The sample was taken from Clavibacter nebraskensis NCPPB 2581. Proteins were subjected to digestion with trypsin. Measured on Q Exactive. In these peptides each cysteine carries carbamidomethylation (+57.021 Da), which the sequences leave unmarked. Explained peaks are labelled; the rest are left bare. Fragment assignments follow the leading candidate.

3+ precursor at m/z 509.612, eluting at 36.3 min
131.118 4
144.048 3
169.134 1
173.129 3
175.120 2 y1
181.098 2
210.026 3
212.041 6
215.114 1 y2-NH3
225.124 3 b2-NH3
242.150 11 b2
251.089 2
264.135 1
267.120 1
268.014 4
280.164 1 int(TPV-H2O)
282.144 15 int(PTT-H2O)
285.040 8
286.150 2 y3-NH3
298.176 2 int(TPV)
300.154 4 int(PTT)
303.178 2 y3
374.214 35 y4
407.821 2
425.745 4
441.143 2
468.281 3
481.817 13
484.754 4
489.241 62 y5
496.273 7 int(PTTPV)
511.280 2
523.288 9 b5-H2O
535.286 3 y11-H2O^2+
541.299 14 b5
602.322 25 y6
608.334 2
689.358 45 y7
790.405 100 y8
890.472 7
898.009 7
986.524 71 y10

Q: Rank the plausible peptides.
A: LQPTTPVTSLDAAGR 99%

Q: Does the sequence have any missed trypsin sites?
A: The peptide contains none.